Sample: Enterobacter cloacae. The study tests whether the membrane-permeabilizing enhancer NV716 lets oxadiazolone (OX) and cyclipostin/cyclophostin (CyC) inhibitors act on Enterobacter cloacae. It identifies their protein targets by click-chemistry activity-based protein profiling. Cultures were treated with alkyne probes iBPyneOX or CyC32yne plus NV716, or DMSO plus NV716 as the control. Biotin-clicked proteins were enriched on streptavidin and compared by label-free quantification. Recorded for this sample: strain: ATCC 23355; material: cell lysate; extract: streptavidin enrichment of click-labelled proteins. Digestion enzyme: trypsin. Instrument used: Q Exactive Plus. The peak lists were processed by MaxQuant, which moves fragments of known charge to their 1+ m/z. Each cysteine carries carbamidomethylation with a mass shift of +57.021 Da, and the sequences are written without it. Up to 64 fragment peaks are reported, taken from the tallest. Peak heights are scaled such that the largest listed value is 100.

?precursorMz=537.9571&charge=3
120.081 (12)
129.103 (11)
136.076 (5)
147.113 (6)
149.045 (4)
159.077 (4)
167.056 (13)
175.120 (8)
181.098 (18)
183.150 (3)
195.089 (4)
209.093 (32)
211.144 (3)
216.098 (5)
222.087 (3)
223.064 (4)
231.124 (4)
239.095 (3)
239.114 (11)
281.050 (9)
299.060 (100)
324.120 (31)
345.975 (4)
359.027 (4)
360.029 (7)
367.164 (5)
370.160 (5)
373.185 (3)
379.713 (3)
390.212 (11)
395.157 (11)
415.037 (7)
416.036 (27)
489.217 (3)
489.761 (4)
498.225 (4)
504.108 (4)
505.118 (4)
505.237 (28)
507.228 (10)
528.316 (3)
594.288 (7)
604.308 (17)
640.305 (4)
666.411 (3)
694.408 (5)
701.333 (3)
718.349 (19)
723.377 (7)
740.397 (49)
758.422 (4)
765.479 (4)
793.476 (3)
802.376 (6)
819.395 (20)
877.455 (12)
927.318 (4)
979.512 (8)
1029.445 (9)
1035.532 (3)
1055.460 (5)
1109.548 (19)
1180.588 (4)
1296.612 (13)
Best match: AKHPLFVTNVDNTR
How sure: confident
Formula: C71H114N22O21; Calculated mass: 1610.8529 Da; Precursor mass error: -2.1 ppm; Explained intensity: 21%; Backbone bonds with an ion: 7 of 13; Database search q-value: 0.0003
Ions assigned: 120.081 is F immonium; 175.120 is y(1); 373.185 is y(3)-17; 390.212 is y(3); 505.237 is y(4); 604.308 is y(5); 666.411 is a(6); 694.408 is b(6); 718.349 is y(6); 765.479 is a(7); 793.476 is b(7); 802.376 is y(7)-17; 819.395 is y(7)